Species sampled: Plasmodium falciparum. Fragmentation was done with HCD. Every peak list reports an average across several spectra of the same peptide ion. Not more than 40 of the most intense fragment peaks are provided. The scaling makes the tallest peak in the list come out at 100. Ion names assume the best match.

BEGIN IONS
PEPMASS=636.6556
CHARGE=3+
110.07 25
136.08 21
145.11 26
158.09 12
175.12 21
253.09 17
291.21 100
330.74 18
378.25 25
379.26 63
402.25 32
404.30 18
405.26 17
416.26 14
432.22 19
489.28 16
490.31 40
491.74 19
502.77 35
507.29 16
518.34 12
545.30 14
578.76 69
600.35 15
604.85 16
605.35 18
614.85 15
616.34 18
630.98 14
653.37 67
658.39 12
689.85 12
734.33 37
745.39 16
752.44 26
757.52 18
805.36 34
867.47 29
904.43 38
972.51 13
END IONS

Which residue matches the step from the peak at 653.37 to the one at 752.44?
The gap comes to 99.07. The residue that fits is valine (V), residue mass 99.07.

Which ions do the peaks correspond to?
291.21 -> y1; 490.31 -> y3; 653.37 -> y4; 752.44 -> y5; 867.47 -> y6; 502.77 -> y7^2+; 734.33 -> b5; 805.36 -> b6; 904.43 -> b7; 578.76 -> b9^2+; 402.25 -> y2-NH3; 630.98 -> precursor-NH3^3+; 253.09 -> internal HD; 110.07 -> imm(H); 136.08 -> imm(Y); 145.11 -> intact tag

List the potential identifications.
1. (+144.10)-QMTNDAVHDVYAQK(+144.10), 99%

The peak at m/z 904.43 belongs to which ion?
The ion at m/z 904.43 is b7, corresponding to the first 7 residues (QMTNDAV), charge 1+.

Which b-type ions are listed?
b5, b6, b7 and b9.